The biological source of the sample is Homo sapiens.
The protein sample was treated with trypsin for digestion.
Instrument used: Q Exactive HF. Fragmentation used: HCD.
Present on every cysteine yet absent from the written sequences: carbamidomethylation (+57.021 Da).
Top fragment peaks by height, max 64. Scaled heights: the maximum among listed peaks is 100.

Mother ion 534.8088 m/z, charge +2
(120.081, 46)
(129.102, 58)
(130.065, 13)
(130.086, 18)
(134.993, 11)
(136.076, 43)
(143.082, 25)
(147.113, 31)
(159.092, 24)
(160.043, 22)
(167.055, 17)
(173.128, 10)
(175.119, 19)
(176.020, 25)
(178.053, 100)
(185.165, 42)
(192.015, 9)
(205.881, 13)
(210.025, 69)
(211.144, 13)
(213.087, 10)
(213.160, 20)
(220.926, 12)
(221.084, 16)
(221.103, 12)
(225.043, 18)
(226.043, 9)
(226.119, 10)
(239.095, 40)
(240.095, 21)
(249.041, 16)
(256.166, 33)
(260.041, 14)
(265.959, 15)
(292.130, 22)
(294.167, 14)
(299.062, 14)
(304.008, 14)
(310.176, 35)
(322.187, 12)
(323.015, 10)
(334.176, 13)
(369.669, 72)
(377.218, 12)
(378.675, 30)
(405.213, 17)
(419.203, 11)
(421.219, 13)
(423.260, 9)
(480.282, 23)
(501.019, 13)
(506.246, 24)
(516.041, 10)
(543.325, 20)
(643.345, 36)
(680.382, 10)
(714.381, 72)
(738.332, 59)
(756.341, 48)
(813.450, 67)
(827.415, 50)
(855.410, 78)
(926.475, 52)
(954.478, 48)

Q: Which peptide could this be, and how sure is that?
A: AVALAYGIYK, probability 0.99

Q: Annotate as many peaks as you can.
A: [(129.10, "y1-H2O"), (130.09, "y1-NH3"), (136.08, "imm(Y)"), (147.11, "y1"), (310.18, "y2"), (423.26, "y3"), (480.28, "y4"), (643.35, "y5"), (714.38, "y6")]